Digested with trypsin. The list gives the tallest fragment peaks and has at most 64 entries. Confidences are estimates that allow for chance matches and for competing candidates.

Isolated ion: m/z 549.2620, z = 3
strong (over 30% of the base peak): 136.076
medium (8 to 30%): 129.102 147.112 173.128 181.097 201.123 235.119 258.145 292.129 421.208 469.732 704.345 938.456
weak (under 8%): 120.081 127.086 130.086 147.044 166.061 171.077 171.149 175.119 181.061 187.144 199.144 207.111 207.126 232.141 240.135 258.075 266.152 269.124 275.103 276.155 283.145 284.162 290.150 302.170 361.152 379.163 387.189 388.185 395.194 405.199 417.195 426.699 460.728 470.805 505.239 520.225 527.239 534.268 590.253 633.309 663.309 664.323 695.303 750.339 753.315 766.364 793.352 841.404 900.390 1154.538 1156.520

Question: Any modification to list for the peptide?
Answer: The answer is no.

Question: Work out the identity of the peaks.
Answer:
136.076 → imm Y
173.128 → int SL-CO
235.119 → int PH
469.732 → y8 2+
704.345 → y6
938.456 → y8
201.123 → int SL
292.129 → b2
421.208 → y7 2+
129.102 → y1-H2O
258.145 → y2-H2O
147.112 → y1
276.155 → y2
841.404 → y7
275.103 → b2-NH3
130.086 → y1-NH3
633.309 → y5
387.189 → y3-H2O
534.268 → int PHALD
663.309 → int PHALDE
1154.538 → y10
520.225 → y4
207.126 → int PH-CO
405.199 → y3
379.163 → b3
284.162 → int SLT-H2O
750.339 → b13 2+
417.195 → int SLTD
361.152 → b3-H2O
460.728 → y8-H2O 2+
302.170 → int SLT

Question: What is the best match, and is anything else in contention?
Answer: YQSLTDPHALDEEK
Assignment confidence: 99%

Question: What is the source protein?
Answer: 90-kDa heat-shock protein (PTSG_02153, F2U1D0, Salpingoeca rosetta), residues 50 to 63; it is shared, with other genes numbering 1.

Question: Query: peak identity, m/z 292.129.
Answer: The ion b2 gives the peak at m/z 292.129; it corresponds to the first 2 residues (YQ), charge 1+.

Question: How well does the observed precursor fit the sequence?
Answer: The mass error is +0.6 ppm, as the calculated m/z is 549.2617.

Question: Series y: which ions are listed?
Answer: y1, y2, y3, y4, y5, y6, y7, y8 and y10.